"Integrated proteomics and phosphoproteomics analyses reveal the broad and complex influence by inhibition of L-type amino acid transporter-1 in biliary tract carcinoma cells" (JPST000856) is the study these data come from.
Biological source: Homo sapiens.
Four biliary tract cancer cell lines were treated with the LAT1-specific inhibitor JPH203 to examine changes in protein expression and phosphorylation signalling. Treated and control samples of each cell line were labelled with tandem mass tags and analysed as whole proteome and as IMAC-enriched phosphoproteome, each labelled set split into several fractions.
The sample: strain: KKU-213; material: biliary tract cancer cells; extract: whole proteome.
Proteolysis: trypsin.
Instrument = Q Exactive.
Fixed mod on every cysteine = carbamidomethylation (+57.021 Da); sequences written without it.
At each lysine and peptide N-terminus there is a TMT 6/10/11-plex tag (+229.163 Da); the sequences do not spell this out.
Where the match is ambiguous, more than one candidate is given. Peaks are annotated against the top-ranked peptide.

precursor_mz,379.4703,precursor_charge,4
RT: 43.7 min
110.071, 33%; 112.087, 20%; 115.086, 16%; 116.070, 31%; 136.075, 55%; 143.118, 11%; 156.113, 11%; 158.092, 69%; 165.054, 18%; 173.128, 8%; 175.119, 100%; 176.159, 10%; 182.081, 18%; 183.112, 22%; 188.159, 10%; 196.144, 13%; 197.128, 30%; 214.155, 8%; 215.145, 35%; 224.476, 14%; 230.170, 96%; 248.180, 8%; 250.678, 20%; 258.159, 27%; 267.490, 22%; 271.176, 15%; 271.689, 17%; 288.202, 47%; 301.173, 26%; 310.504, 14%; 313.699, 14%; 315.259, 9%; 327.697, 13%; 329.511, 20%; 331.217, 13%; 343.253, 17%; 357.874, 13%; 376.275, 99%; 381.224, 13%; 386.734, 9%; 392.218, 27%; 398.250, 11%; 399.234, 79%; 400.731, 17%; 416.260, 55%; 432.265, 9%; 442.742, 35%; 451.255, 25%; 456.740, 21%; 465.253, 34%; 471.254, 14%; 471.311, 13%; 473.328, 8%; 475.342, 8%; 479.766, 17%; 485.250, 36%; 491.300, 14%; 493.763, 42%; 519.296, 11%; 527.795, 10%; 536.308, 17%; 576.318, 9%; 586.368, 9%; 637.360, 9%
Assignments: 112.087 is Imm-R-NH3; 158.092 is y1-NH3; 175.119 is y1; 224.476 is b3+++; 230.170 is cleaved tag; 267.490 is b4+++; 271.176 is y2-NH3; 271.689 is b2++; 288.202 is y2; 310.504 is b5+++; 327.697 is b3-NH3++; 329.511 is b6+++; 392.218 is b4-NH3++; 398.250 is y3-H2O; 399.234 is y3-NH3; 400.731 is b4++; 416.260 is y3; 456.740 is b5-NH3++; 465.253 is b5++; 485.250 is b6-NH3++; 493.763 is b6++; 586.368 is y5
First choice: RREEEGIQLR
Conf.: likely
Other candidates: RREEEGLQLR [long shot]
Leucine and isoleucine cannot be told apart here.
Neutral mass: 1513.852 Da